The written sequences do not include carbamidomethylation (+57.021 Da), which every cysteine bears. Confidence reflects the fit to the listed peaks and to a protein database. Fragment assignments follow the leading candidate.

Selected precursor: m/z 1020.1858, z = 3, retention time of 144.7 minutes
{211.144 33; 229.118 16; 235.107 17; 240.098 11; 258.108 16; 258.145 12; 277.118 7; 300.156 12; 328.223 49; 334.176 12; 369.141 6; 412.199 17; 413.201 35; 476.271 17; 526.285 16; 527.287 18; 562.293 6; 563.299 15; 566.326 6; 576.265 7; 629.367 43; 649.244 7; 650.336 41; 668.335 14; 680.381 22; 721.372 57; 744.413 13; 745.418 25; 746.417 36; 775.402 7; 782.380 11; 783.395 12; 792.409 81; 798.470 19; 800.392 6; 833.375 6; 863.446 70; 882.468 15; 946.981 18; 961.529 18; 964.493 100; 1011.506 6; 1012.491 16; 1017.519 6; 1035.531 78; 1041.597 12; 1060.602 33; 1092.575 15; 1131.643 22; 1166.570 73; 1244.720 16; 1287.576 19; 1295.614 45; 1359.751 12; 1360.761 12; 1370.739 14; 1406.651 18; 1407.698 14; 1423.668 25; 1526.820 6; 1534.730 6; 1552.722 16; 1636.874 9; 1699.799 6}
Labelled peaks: [(229.12, "b2+"), (235.11, "int. AY"), (240.10, "int. EQ-H2O"), (258.11, "int. EQ"), (258.15, "y2-H2O+"), (277.12, "int. FE"), (300.16, "int. ALD"), (334.18, "int. AYV"), (476.27, "y4+"), (563.30, "y5+"), (566.33, "b10++"), (650.34, "y6+"), (680.38, "b12++"), (721.37, "y7+"), (792.41, "y8+"), (798.47, "b7+"), (863.45, "y9+"), (882.47, "b15++"), (946.98, "b16++"), (961.53, "b8+"), (964.49, "y10+"), (1017.52, "y11-H2O+"), (1035.53, "y11+"), (1060.60, "b9+"), (1131.64, "b10+"), (1166.57, "y12+"), (1244.72, "b11+"), (1295.61, "y13+"), (1359.75, "b12+"), (1360.76, "b12+ M+1"), (1406.65, "y14-NH3+"), (1423.67, "y14+"), (1552.72, "y15+"), (1699.80, "y16+")]
Match: DIKEKLAYVALDFEQEMATAAASSSLEK
How sure: 0.99
Modifications: none; Monoisotopic mass: 3057.5216 Da; Error: +4.6 ppm; Intensity explained: 66%; Backbone bonds with an ion: 19 of 27; Protein: Actin (NEMVEDRAFT_v1g169611, A7SEB1); Position in protein: 211-238; Protein's organism: Nematostella vectensis; Neutral mass: 3057.536 Da

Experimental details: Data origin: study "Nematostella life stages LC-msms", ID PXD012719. The sample derives from Nematostella vectensis. The protein sample was treated with trypsin for digestion. Which instrument and fragmentation? Q Exactive and HCD.